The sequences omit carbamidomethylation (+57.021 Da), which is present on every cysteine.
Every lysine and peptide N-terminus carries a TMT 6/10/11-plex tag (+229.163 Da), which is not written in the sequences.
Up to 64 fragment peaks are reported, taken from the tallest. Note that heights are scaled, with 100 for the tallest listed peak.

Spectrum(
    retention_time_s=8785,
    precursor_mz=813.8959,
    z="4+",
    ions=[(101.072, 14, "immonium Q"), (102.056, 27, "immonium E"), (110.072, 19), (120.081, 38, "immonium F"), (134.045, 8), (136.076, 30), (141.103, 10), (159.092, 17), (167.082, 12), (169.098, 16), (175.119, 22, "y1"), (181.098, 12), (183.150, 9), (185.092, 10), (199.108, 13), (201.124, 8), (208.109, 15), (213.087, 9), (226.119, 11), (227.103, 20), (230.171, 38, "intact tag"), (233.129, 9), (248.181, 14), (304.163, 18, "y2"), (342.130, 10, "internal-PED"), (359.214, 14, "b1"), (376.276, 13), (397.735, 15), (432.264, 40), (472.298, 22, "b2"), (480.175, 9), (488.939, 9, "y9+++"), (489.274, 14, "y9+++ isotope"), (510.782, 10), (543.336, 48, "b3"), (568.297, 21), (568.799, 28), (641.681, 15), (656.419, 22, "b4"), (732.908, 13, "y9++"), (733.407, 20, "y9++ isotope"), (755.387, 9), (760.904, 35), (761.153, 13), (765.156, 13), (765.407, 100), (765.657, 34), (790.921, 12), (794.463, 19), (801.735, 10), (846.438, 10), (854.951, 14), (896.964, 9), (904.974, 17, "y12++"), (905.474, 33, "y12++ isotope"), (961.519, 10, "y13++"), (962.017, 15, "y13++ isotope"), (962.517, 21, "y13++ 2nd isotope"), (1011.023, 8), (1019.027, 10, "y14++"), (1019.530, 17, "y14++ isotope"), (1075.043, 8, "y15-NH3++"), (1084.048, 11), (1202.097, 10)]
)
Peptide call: ELALS(+79.97)S(+79.97)PEDLTQDFEELKREER
Match probability: 90%
Share of listed intensity explained: 40% | Bond coverage: 10 of 21 | Species: Mus musculus | Observed mass: 3251.554 Da | Order not shown by the fragments: S5-E8, T11-D13, F14-E20

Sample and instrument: Sample source (organism): Mus musculus. Digestion: trypsin. These are HCD spectra.